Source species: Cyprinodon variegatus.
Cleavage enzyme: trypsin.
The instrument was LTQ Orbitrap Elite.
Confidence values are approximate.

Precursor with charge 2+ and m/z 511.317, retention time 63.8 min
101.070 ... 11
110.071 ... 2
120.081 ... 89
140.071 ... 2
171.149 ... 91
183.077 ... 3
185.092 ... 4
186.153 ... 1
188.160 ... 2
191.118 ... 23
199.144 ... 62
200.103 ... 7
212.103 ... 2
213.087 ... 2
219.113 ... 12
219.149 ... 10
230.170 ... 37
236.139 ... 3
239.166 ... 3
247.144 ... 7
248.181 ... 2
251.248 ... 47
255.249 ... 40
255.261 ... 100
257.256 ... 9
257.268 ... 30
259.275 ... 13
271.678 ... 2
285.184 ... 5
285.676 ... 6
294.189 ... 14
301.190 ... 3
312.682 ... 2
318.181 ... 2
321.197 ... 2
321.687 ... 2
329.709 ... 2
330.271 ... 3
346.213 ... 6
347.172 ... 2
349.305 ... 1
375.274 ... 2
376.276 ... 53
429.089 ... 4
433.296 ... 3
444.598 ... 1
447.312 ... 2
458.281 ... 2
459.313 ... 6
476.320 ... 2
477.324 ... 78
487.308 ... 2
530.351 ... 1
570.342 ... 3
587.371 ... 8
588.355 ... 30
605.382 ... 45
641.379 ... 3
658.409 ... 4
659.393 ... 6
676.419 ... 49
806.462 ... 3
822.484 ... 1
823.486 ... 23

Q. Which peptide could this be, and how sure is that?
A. VVFAQTK[TMT6plex], firm, 99%

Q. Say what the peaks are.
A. [(101.070, "imm(Q)"), (120.081, "imm(F)"), (171.149, "a2"), (191.118, "FA-CO internal"), (199.144, "b2"), (200.103, "AQ internal"), (219.113, "FA internal"), (219.149, "VF-CO internal"), (230.170, "intact tag"), (247.144, "VF internal"), (318.181, "VFA internal"), (329.709, "y4-H2O^2"), (346.213, "b3"), (347.172, "FAQ internal"), (376.276, "y1"), (459.313, "y2-H2O"), (477.324, "y2"), (587.371, "y3-H2O"), (588.355, "y3-NH3"), (605.382, "y3"), (658.409, "y4-H2O"), (659.393, "y4-NH3"), (676.419, "y4"), (806.462, "y5-NH3"), (823.486, "y5")]

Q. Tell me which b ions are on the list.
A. b2 and b3.

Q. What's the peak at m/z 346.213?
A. The m/z 346.213 peak is b3, meaning the first 3 residues (VVF), charge 1+.

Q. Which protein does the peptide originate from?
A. Triosephosphate isomerase (A0A3Q2DJX4), residues 141 to 147.

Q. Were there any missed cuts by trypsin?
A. None present.